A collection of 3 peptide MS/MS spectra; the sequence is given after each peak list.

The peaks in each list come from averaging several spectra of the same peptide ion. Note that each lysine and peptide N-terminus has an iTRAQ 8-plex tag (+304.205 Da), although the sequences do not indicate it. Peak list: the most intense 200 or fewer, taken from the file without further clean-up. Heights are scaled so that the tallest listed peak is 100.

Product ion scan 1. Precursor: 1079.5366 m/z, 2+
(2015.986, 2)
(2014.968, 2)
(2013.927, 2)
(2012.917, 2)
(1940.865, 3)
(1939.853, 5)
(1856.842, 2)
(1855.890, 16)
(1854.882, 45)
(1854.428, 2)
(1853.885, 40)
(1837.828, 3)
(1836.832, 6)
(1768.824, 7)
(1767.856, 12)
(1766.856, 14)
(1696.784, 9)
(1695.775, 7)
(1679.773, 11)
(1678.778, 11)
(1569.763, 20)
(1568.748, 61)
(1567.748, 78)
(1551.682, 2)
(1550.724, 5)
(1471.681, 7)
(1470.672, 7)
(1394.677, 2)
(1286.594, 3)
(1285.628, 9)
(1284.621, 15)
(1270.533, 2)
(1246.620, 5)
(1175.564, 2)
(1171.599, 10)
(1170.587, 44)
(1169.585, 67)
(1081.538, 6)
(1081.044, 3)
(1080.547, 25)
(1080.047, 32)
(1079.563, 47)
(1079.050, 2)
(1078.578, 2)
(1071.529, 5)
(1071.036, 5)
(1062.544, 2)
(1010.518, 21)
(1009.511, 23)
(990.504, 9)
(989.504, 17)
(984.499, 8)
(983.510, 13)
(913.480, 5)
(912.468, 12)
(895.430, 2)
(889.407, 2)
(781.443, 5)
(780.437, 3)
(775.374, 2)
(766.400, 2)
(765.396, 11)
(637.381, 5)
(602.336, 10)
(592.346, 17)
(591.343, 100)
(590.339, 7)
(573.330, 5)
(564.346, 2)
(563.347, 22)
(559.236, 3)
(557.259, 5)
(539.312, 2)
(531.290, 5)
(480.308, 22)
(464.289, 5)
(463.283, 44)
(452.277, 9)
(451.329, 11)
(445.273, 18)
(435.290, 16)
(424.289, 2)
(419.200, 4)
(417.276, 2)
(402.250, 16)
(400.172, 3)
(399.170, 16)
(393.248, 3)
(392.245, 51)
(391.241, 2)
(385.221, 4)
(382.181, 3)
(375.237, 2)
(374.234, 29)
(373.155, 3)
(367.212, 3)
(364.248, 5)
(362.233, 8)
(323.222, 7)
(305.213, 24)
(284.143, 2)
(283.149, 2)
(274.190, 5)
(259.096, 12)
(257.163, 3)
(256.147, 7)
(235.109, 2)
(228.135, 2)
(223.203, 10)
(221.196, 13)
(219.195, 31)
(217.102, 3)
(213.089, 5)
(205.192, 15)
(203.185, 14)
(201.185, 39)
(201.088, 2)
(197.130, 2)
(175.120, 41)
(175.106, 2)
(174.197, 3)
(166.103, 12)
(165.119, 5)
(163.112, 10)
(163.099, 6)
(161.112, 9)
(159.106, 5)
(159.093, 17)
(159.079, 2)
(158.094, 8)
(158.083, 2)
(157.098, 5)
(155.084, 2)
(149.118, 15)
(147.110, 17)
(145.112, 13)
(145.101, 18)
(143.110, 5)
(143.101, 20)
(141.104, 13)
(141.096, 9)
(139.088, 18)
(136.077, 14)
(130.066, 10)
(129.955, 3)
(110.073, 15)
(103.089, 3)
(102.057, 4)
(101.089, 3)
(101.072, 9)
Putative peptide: SAQPWDWAFYAEQVR
Estimated confidence: 99%
Ion assignments:
| m/z | ion |
|---|---|
| 101.072 | immonium Q |
| 102.057 | immonium E |
| 136.077 | immonium Y |
| 158.094 | y1-NH3 |
| 159.093 | immonium W |
| 175.120 | y1 |
| 201.088 | internal-AE |
| 228.135 | internal-QV |
| 235.109 | internal-YA |
| 256.147 | internal-PW-CO |
| 257.163 | y2-NH3 |
| 274.190 | y2 |
| 284.143 | internal-PW |
| 305.213 | intact tag |
| 364.248 | a1 |
| 373.155 | internal-DWA |
| 382.181 | internal-AFY |
| 385.221 | y3-NH3 |
| 392.245 | b1 |
| 393.248 | b1 M+1 |
| 399.170 | internal-PWD |
| 400.172 | internal-PWD M+1 |
| 402.250 | y3 |
| 435.290 | a2 |
| 445.273 | b2-H2O |
| 463.283 | b2 |
| 464.289 | b2 M+1 |
| 531.290 | y4 |
| 559.236 | internal-WDWA |
| 563.347 | a3 |
| 564.346 | a3 M+1 |
| 573.330 | b3-H2O |
| 591.343 | b3 |
| 592.346 | b3 M+1 |
| 602.336 | y5 |
| 765.396 | y6 |
| 766.400 | y6 M+1 |
| 775.374 | y12-H2O²⁺ |
| 895.430 | y7-NH3 |
| 912.468 | y7 |
| 913.480 | y7 M+1 |
| 983.510 | y8 |
| 984.499 | y8 M+1 |
| 989.504 | b6 |
| 990.504 | b6 M+1 |
| 1071.036 | precursor-NH3²⁺ |
| 1071.529 | precursor-NH3²⁺ M+1 |
| 1169.585 | y9 |
| 1170.587 | y9 M+1 |
| 1171.599 | y9 M+2 |
| 1175.564 | b7 |
| 1246.620 | b8 |
| 1284.621 | y10 |
| 1285.628 | y10 M+1 |
| 1470.672 | y11 |
| 1471.681 | y11 M+1 |
| 1550.724 | y12-NH3 |
| 1567.748 | y12 |
| 1568.748 | y12 M+1 |
| 1569.763 | y12 M+2 |
| 1678.778 | y13-NH3 |
| 1679.773 | y13-NH3 M+1 |
| 1695.775 | y13 |
| 1696.784 | y13 M+1 |
| 1766.856 | y14 |
| 1767.856 | y14 M+1 |

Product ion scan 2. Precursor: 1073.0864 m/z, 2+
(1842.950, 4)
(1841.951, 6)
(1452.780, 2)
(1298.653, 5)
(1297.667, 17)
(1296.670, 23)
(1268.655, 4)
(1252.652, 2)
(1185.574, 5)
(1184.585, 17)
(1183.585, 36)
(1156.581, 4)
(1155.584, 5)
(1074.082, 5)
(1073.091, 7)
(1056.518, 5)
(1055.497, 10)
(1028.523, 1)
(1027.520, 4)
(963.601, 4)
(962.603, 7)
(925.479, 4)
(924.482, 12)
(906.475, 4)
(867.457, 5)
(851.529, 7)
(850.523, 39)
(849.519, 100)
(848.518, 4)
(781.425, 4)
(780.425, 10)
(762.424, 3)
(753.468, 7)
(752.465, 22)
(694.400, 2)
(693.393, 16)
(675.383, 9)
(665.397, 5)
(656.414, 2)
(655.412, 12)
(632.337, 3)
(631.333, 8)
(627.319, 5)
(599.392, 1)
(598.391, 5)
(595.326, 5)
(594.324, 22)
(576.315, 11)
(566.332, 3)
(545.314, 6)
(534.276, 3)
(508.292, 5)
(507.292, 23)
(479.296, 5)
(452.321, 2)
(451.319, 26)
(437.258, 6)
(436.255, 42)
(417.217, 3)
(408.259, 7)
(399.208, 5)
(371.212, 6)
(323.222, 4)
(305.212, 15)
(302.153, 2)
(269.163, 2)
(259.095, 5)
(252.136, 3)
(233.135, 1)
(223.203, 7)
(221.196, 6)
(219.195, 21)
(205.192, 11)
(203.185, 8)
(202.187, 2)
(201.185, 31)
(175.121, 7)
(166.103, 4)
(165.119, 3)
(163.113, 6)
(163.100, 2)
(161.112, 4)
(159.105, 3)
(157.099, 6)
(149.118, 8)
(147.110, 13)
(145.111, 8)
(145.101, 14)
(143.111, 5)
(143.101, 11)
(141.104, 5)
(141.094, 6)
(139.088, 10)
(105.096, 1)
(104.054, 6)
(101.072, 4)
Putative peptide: MASVSSGMQLPPGFK
Estimated confidence: 99%
Ion assignments:
| m/z | ion |
|---|---|
| 101.072 | immonium Q |
| 104.054 | immonium M |
| 252.136 | internal-PPG |
| 302.153 | internal-PGF |
| 305.212 | intact tag |
| 399.208 | internal-PPGF |
| 408.259 | a1 |
| 436.255 | b1 |
| 437.258 | b1 M+1 |
| 451.319 | y1 |
| 452.321 | y1 M+1 |
| 479.296 | a2 |
| 507.292 | b2 |
| 508.292 | b2 M+1 |
| 566.332 | a3 |
| 576.315 | b3-H2O |
| 594.324 | b3 |
| 595.326 | b3 M+1 |
| 598.391 | y2 |
| 599.392 | y2 M+1 |
| 655.412 | y3 |
| 656.414 | y3 M+1 |
| 665.397 | a4 |
| 675.383 | b4-H2O |
| 693.393 | b4 |
| 694.400 | b4 M+1 |
| 752.465 | y4 |
| 753.468 | y4 M+1 |
| 762.424 | b5-H2O |
| 780.425 | b5 |
| 781.425 | b5 M+1 |
| 849.519 | y5 |
| 850.523 | y5 M+1 |
| 851.529 | y5 M+2 |
| 867.457 | b6 |
| 906.475 | b7-H2O |
| 924.482 | b7 |
| 925.479 | b7 M+1 |
| 962.603 | y6 |
| 963.601 | y6 M+1 |
| 1073.091 | precursor²⁺ |
| 1155.584 | a9 |
| 1156.581 | a9 M+1 |
| 1183.585 | b9 |
| 1184.585 | b9 M+1 |
| 1185.574 | b9 M+2 |
| 1268.655 | a10 |
| 1296.670 | b10 |
| 1297.667 | b10 M+1 |
| 1298.653 | b10 M+2 |
| 1452.780 | y11 |

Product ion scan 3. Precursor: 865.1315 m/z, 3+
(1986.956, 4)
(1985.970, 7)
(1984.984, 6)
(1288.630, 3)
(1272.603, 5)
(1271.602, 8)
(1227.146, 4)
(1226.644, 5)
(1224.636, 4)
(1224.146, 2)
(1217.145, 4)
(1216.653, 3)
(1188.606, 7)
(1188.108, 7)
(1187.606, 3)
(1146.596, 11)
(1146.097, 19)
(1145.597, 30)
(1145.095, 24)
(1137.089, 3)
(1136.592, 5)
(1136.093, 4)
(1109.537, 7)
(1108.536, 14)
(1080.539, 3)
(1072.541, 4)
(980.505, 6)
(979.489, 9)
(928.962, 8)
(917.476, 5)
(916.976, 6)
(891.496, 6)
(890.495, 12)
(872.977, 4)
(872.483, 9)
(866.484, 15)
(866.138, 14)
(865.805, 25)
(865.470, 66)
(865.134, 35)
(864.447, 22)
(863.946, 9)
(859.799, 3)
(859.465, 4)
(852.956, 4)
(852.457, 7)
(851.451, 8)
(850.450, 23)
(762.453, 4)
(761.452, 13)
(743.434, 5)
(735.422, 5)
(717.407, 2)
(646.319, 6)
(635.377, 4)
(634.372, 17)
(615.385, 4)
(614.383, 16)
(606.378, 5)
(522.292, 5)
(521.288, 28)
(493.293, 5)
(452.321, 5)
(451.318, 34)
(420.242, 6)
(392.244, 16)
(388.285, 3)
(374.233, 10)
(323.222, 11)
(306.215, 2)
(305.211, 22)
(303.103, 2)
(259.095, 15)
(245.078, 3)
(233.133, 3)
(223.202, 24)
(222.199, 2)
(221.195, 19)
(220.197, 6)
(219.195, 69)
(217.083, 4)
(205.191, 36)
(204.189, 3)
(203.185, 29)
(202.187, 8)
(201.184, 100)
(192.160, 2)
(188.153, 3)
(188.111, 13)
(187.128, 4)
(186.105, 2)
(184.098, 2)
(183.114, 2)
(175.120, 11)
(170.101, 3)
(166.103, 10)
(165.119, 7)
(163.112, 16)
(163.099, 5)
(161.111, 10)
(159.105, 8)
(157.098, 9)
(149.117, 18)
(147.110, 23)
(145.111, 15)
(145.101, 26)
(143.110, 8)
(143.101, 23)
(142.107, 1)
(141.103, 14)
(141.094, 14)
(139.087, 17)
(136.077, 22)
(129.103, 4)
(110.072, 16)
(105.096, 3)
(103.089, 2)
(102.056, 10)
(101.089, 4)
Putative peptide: SEITDEEYKEFYK
Estimated confidence: 99%
Ion assignments:
| m/z | ion |
|---|---|
| 102.056 | immonium E |
| 136.077 | immonium Y |
| 305.211 | intact tag |
| 306.215 | intact tag M+1 |
| 392.244 | b1 |
| 451.318 | y1 |
| 452.321 | y1 M+1 |
| 493.293 | a2 |
| 521.288 | b2 |
| 522.292 | b2 M+1 |
| 606.378 | a3 |
| 614.383 | y2 |
| 615.385 | y2 M+1 |
| 634.372 | b3 |
| 635.377 | b3 M+1 |
| 717.407 | b4-H2O |
| 735.422 | b4 |
| 743.434 | y6²⁺ |
| 761.452 | y3 |
| 762.453 | y3 M+1 |
| 850.450 | b5 |
| 851.451 | b5 M+1 |
| 852.457 | b5 M+2 |
| 859.465 | precursor-NH3³⁺ |
| 859.799 | precursor-NH3³⁺ M+1 |
| 865.134 | precursor³⁺ |
| 865.470 | precursor³⁺ M+1 |
| 865.805 | precursor³⁺ M+2 |
| 866.138 | precursor³⁺ M+3 |
| 872.483 | y8²⁺ |
| 872.977 | y8²⁺ M+1 |
| 890.495 | y4 |
| 891.496 | y4 M+1 |
| 916.976 | b10²⁺ |
| 917.476 | b10²⁺ M+1 |
| 979.489 | b6 |
| 980.505 | y10²⁺ |
| 1080.539 | a7 |
| 1108.536 | b7 |
| 1109.537 | b7 M+1 |
| 1271.602 | b8 |
| 1272.603 | b8 M+1 |

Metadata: The analysed material came from Escherichia coli. Which fragmentation method? HCD.